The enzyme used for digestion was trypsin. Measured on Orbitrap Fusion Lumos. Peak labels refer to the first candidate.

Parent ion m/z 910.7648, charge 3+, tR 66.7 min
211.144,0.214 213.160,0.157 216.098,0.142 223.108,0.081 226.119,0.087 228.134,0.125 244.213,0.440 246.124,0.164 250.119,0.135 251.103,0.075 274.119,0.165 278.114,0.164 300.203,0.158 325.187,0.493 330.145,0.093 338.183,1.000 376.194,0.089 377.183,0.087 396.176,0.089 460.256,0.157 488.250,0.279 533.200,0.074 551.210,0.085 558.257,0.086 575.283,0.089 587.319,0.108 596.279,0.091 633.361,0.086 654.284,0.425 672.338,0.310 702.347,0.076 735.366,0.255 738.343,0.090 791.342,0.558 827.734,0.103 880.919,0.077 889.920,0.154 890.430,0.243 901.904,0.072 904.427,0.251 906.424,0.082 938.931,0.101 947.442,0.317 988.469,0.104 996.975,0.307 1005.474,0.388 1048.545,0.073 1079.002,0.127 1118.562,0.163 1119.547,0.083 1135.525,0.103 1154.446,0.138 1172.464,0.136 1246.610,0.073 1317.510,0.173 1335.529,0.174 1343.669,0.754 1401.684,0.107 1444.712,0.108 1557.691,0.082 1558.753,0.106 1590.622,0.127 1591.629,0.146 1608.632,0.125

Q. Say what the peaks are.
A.
338.183  y2 +YR
654.284  y6
791.342  y7 +H
396.176  y7(2+)
904.427  y8 +I
1005.474  y9 +T
1118.562  y10 +L
1246.610  y11 +Q
1343.669  y12 +P
672.338  y12(2+)
1444.712  y13 +T
1558.753  y14 +N
889.920  y16(2+) +GY
947.442  y17(2+) +N[Deamidated]
996.975  y18(2+) +V
1135.525  y20(2+) +NY
251.103  b2 +YS
575.283  b5 +PLN
738.343  b6 +Y
880.919  y16-18(2+)
938.931  y17-17(2+)
988.469  y18-17(2+)
330.145  b3-18
558.257  b5-17
223.108  a2
211.144  int PL
216.098  int NT
226.119  int PQ
228.134  int LN
250.119  int NY-28
278.114  int NY
325.187  int PLN
377.183  int NYV
488.250  int PLNY
587.319  int PLNYV
702.347  int PLNYVN[Deamidated]
890.430  y16(2+) iso1

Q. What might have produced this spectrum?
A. YSPLNYVN[Deamidated]GYNTPQLTIHGGSDYR
Certainty: 0.95

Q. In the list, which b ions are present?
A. b2, b5 and b6.

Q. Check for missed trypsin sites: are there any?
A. There are none.

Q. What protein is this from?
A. Dipeptidyl-peptidase, putative (EHI_136440, A0A8U0WPM9), residues 586 to 609.